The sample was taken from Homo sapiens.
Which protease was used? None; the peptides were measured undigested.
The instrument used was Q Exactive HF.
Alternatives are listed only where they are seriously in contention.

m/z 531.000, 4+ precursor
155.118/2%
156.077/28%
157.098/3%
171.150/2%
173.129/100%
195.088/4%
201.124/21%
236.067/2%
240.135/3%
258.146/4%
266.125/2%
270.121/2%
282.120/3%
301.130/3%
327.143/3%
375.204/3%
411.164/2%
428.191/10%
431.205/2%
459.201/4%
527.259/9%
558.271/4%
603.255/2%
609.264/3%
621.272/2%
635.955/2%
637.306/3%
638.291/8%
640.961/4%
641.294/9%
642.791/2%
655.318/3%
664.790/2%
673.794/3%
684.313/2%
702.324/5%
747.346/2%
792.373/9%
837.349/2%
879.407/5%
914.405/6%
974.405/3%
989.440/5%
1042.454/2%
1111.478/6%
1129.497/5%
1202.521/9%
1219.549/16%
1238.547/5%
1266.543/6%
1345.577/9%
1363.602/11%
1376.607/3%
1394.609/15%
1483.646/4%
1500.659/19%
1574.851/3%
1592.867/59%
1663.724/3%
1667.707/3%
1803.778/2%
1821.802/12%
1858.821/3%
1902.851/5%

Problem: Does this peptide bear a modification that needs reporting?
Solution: No.

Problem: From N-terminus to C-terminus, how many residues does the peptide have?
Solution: Its length is 20 residues.

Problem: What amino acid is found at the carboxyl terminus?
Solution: Residue: histidine (H).

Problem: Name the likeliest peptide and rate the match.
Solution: TVVGTYHGSPDQSHQVTGNH
Posterior probability: 0.99

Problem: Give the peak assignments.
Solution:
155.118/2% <unassigned>
156.077/28% <y1>
157.098/3% <int VG>
171.150/2% <unassigned>
173.129/100% <a2>
195.088/4% <int HG>
201.124/21% <b2>
236.067/2% <unassigned>
240.135/3% <int VGT-H2O>
258.146/4% <int VGT>
266.125/2% <int HQ>
270.121/2% <y2>
282.120/3% <int HGS>
301.130/3% <int YH>
327.143/3% <y3>
375.204/3% <unassigned>
411.164/2% <y4-NH3>
428.191/10% <y4>
431.205/2% <y8-H2O²⁺>
459.201/4% <int GTYH>
527.259/9% <y5>
558.271/4% <unassigned>
603.255/2% <unassigned>
609.264/3% <unassigned>
621.272/2% <unassigned>
635.955/2% <unassigned>
637.306/3% <y6-H2O>
638.291/8% <y6-NH3>
640.961/4% <y18³⁺>
641.294/9% <y18³⁺ iso1>
642.791/2% <unassigned>
655.318/3% <y6>
664.790/2% <unassigned>
673.794/3% <y13-NH3²⁺>
684.313/2% <unassigned>
702.324/5% <unassigned>
747.346/2% <unassigned>
792.373/9% <y7>
837.349/2% <unassigned>
879.407/5% <y8>
914.405/6% <unassigned>
974.405/3% <unassigned>
989.440/5% <unassigned>
1042.454/2% <unassigned>
1111.478/6% <unassigned>
1129.497/5% <unassigned>
1202.521/9% <y11-NH3>
1219.549/16% <y11>
1238.547/5% <unassigned>
1266.543/6% <unassigned>
1345.577/9% <unassigned>
1363.602/11% <y13>
1376.607/3% <unassigned>
1394.609/15% <unassigned>
1483.646/4% <y14-NH3>
1500.659/19% <y14>
1574.851/3% <unassigned>
1592.867/59% <unassigned>
1663.724/3% <y15>
1667.707/3% <unassigned>
1803.778/2% <y17-H2O>
1821.802/12% <y17>
1858.821/3% <unassigned>
1902.851/5% <y18-H2O>